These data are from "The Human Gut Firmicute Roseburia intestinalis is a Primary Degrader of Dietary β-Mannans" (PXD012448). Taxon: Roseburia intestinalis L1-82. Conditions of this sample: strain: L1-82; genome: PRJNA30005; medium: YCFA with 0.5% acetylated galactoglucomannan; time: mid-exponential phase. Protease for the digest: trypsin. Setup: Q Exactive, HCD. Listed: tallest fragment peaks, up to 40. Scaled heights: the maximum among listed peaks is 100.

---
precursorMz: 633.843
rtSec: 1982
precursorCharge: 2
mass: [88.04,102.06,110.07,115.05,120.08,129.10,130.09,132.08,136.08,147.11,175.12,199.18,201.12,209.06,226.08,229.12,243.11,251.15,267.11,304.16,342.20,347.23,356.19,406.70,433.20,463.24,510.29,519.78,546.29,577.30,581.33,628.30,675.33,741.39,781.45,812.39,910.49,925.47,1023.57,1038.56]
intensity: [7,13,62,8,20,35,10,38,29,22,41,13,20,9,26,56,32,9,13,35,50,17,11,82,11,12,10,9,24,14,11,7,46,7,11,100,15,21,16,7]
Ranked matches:
1. IDLIHEIEER, secure
Modified residues: none; Chemical formula: C55H91N15O19; Calculated mass: 1265.6616 Da; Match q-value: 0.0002; Source protein: Ribose-5-phosphate isomerase B (rpiB, C7GF79); Organism: Roseburia intestinalis; Stretches of unproven order: none
Fragment assignments: 175.12 [y1], 304.16 [y2], 433.20 [y3], 546.29 [y4], 675.33 [y5], 812.39 [y6], 406.70 [y6^2], 925.47 [y7], 463.24 [y7^2], 1038.56 [y8], 519.78 [y8^2], 577.30 [y9^2], 229.12 [b2], 342.20 [b3], 201.12 [a2], 251.15 [int. IH], 267.11 [int. HE], 88.04 [imm D], 102.06 [imm E], 110.07 [imm H]